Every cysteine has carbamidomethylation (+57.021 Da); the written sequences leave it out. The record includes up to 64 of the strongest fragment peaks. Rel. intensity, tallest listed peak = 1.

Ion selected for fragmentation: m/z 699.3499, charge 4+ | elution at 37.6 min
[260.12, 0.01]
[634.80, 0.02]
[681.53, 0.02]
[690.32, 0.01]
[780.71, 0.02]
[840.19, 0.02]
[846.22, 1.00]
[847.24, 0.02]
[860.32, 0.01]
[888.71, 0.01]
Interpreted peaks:
846.22	y_21³⁺
260.12	b_2
Interpretation: MKPVVKEYTNDEQLMKDVEELQK (0.60) / another sequence or form (0.40)
Neutral mass: 2793.370 Da

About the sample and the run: The sample comes from Bacillus subtilis subsp. subtilis str. 168. Recorded for this sample: strain: 168 trp+; material: cells (intracellular proteins); extract: Arg-C digest; method: LTQ Orbitrap Elite, CID. Dissociation method: CID. Fragment m/z values are accurate only to about 0.5.